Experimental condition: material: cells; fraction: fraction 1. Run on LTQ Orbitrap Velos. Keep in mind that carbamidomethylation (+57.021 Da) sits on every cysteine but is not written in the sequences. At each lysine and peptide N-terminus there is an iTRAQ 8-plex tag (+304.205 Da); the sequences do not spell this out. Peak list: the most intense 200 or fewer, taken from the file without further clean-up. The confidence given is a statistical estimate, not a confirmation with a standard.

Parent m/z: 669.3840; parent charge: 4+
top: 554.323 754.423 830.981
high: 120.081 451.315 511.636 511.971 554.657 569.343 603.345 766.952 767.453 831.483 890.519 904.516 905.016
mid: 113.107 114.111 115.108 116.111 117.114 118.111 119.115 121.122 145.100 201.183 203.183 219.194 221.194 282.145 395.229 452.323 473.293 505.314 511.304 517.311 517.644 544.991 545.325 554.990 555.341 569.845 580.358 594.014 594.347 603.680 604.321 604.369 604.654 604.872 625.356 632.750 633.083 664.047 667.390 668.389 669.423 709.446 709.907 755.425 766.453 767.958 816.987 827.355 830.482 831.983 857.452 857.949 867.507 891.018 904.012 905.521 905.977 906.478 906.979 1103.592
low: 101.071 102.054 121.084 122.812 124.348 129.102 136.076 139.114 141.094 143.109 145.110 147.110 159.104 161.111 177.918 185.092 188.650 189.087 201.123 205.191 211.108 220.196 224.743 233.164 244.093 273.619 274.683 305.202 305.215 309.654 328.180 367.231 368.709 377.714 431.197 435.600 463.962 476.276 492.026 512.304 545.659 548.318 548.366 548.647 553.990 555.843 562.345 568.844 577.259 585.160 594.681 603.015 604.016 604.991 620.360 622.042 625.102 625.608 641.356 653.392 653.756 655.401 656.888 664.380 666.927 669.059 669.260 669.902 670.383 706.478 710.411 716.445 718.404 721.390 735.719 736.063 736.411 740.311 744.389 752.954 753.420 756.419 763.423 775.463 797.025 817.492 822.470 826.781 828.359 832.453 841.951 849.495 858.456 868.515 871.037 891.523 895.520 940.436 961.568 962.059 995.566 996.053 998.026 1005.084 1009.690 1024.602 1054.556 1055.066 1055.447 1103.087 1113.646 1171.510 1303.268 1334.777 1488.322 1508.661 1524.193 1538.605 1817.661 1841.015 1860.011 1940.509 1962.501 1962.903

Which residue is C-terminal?
K (lysine).

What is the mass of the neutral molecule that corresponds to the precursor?
Neutral mass: 2673.507 Da; formula: (m/z − 1.00728) × 4.

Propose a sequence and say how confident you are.
KREGQPLDQFISSEK, 99%

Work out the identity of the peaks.
101.071	immonium Q
102.054	immonium E
113.107	reporter ion
114.111	reporter ion
115.108	reporter ion
116.111	reporter ion
117.114	reporter ion
118.111	reporter ion
119.115	reporter ion
121.122	reporter ion
201.123	int(IS)
244.093	int(DQ)
305.215	cleaved tag
368.709	y4-H2O++
377.714	y4++
435.600	b6+++
451.315	y1+
452.323	y1+ 13C
473.293	b7+++
511.636	b8+++
511.971	b8+++ 13C
512.304	b8+++ 13C2
554.323	b9+++
554.657	b9+++ 13C
554.990	b9+++ 13C2
562.345	y2-H2O+
580.358	y2+
603.345	b10+++
603.680	b10+++ 13C
604.016	b10+++ 13C2
604.369	b5++
604.872	b5++ 13C
667.390	y3+
668.389	y3+ 13C
736.411	y4-H2O+
754.423	y4+
755.425	y4+ 13C
756.419	y4+ 13C2
766.952	b8++
767.453	b8++ 13C
767.958	b8++ 13C2
822.470	b9-NH3++
830.981	b9++
831.483	b9++ 13C
831.983	b9++ 13C2
849.495	y5-H2O+
867.507	y5+
868.515	y5+ 13C
904.516	b10++
905.016	b10++ 13C
905.521	b10++ 13C2
995.566	b12-H2O++
996.053	b12-NH3++

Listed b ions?
b5, b6, b7, b8, b9 and b10.

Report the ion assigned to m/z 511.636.
m/z 511.636 corresponds to b8+++, i.e. the first 8 residues (KREGQPLD), charge 3+.

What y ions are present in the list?
y1, y2, y3, y4 and y5.

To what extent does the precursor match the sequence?
The theoretical m/z is 669.3877, which gives an error of -5.6 ppm.